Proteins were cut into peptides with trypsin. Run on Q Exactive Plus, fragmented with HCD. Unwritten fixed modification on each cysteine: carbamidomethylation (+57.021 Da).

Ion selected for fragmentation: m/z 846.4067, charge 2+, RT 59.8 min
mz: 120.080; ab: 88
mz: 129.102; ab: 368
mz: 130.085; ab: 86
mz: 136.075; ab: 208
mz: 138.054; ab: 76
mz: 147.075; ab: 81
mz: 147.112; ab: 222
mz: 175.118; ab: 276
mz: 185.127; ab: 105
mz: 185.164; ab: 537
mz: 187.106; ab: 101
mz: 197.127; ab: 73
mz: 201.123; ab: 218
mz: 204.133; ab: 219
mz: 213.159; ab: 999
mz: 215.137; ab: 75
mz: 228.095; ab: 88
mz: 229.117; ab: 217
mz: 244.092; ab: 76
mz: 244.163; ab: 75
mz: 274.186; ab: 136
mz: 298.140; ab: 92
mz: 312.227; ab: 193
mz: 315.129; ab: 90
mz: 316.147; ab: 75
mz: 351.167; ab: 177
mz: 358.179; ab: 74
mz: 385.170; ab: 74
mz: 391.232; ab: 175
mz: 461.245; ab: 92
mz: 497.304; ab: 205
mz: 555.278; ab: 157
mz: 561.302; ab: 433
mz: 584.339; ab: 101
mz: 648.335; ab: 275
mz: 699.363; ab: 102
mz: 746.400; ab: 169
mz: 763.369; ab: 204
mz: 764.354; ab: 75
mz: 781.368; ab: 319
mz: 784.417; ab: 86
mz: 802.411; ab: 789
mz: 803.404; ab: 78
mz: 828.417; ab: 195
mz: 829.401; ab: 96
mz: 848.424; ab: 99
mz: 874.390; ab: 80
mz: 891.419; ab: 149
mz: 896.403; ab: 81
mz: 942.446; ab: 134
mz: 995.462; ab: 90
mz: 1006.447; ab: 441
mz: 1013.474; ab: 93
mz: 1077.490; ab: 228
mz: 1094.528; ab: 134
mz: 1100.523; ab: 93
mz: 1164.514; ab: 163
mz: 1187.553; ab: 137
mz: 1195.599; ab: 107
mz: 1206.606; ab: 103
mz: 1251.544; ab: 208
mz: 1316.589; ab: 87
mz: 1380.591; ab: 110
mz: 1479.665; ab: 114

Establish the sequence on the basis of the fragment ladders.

A neutral mass of 1690.799 Da follows from the precursor at m/z 846.4067 with charge 2+.

y ladder as read from the C-terminus, with water plus a proton (19.018) as the base:
y1 147.112: +128.094 = K
y2 204.133: +57.021 = G
y3 351.167: +147.034 = M(+15.99)
y5 561.302: +210.135 = maybe L/I + P; order not shown
y6 648.335: +87.033 = S
y7 763.369: +115.034 = D
y8 891.419: +128.050 = Q
y9 1006.447: +115.028 = perhaps D
y10 1077.490: +71.043 = A
y11 1164.514: +87.024 = S
y12 1251.544: +87.030 = S
y13 1380.591: +129.047 = E
y14 1479.665: +99.074 = V
MH+ exceeds the last y ion by 212.14, corresponding to maybe L/I + V; order not shown

b ladder, read from the N-terminal end, beginning with a proton (1.007):
b2 213.159: +212.152 = maybe L/I + V; order not shown
b3 312.227: +99.068 = V

Result: [212.152]VESSA[115.028]QDS[210.135]M(+15.99)GK, incomplete where a mass is shown.

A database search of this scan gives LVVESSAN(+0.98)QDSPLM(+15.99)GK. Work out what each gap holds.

212.152: LV, 212.152 by calculation
115.028: N(+0.98), 115.027 by calculation
210.135: PL, 210.137 by calculation
The whole peptide comes to 1690.808 Da, against 1690.799 measured.

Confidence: 85%
Ions assigned: 213.159 is b2 | 185.164 is a2 | 1006.447 is y9 | 561.302 is y5 | 129.102 is y1-H2O | 648.335 is y6 | 1077.490 is y10 | 147.112 is y1 | 204.133 is y2 | 201.123 is int(VE-CO) | 229.117 is int(VE) | 1251.544 is y12 | 497.304 is y5-CH4SO | 763.369 is y7 | 312.227 is b3 | 351.167 is y3 | 1164.514 is y11 | 891.419 is y8 | 1187.553 is y12-CH4SO | 942.446 is y9-CH4SO | 1479.665 is y14 | 1380.591 is y13 | 699.363 is y7-CH4SO | 584.339 is y6-CH4SO | 187.106 is y2-NH3 | 1100.523 is y11-CH4SO | 298.140 is int(VES-H2O) | 315.129 is int(AN(+0.98)Q) | 1316.589 is y13-CH4SO | 130.085 is y1-NH3 | 874.390 is y8-NH3 | 244.092 is int(N(+0.98)Q) | 316.147 is int(VES) | 358.179 is int(PLM(+15.99))